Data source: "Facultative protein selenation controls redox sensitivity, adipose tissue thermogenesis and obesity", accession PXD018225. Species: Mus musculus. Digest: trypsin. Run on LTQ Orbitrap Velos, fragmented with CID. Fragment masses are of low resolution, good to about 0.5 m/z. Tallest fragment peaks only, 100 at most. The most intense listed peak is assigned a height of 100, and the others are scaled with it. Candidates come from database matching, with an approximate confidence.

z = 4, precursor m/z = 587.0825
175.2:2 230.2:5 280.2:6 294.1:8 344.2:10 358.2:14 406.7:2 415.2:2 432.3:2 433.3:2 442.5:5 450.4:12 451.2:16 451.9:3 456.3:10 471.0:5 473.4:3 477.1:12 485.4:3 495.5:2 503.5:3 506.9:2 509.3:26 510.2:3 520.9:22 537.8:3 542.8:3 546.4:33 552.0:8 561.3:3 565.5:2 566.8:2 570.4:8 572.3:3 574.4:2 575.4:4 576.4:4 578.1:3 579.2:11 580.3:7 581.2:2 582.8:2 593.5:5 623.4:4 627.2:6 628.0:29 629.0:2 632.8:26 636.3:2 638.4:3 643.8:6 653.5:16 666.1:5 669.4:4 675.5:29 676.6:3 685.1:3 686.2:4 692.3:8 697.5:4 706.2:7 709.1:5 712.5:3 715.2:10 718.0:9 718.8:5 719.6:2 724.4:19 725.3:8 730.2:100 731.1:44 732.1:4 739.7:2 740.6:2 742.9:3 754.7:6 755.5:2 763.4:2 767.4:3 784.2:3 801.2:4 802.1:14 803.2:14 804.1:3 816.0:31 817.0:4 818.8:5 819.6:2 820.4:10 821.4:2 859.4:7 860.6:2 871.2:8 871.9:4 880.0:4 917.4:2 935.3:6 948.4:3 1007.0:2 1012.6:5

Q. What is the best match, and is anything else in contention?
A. [TMT6plex]-K[TMT6plex]QPVEVDRDQLEQFR
Probability correct: 0.99
Competing matches: none

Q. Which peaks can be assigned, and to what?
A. 546.4 y(8)++, 816.0 y(13)++, 675.5 b(13)+++ or y(5)-NH3, 628.0 b(7)++, 509.3 b(9)+++, 632.8 b(12)+++, 520.9 b(5)++, 724.4 b(14)+++, 653.5 y(10)++, 358.2 b(2)++, 803.2 y(6)-NH3, 450.4 y(3), 579.2 y(4), 456.3 b(4)++, 820.4 y(6), 718.0 y(11)++, 692.3 y(5), 935.3 y(7), 804.1 y(6)-NH3 iso1, 821.4 y(6) iso1

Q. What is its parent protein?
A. Carbonic anhydrase 5B, mitochondrial (Ca5b, Q9QZA0), residues 249 to 263.

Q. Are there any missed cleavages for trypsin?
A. Missed sites: 2, after K1 and R8.